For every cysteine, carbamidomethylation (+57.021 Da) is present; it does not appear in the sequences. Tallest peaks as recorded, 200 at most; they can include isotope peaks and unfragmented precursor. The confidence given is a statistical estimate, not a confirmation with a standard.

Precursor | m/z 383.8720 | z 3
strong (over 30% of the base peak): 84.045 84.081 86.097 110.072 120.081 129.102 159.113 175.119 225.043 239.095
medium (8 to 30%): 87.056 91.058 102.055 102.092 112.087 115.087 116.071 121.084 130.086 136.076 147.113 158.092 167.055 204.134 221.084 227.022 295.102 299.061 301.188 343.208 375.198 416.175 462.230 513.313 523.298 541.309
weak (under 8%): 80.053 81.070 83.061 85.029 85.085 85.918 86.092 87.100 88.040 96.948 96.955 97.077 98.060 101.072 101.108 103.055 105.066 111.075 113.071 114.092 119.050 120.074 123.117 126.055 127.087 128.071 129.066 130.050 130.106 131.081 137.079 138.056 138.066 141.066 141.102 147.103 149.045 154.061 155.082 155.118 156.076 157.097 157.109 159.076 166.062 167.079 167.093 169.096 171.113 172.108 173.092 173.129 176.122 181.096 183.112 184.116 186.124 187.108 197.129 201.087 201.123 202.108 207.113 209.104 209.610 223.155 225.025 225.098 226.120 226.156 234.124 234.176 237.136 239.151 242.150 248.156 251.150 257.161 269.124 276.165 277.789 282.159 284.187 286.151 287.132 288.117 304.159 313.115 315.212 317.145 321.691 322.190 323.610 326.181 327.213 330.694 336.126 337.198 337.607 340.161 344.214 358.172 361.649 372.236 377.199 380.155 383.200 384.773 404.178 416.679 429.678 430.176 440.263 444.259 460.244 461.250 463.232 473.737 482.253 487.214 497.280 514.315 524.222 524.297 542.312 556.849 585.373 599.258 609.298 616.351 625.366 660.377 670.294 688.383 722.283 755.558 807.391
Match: SVRPTFSAER
Probability: 0.99
Formula: C49H80N16O16
Bonds covered: 8 of 9
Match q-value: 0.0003
Observed mass: 1148.594 Da
Peaks accounted for: immonium E-H2O = 84.045, immonium E = 102.055, immonium R-NH3 = 112.087, immonium F = 120.081, immonium F isotope = 121.084, y1-H2O+ = 157.109, y1-NH3+ = 158.092, a2+ = 159.113, b2-H2O+ = 169.096, b3++ = 172.108, y1+ = 175.119, y1+ isotope = 176.122, b2+ = 187.108, y2-H2O+ = 286.151, y2-NH3+ = 287.132, internal SAE = 288.117, y2+ = 304.159, a3+ = 315.212, b3-NH3+ = 326.181, b3+ = 343.208, b3+ isotope = 344.214, y3-NH3+ = 358.172, y3+ = 375.198, b4+ = 440.263, y4+ = 462.230, y4+ isotope = 463.232, y8-NH3++ = 473.737, y8++ = 482.253, a5+ = 513.313, a5+ isotope = 514.315, b5-H2O+ = 523.298, b5-H2O+ isotope = 524.297, b5+ = 541.309, b5+ isotope = 542.312, y5+ = 609.298, a6+ = 660.377, b6+ = 688.383, y7+ = 807.391

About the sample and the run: The digestion used trypsin. Ions fragmented via HCD.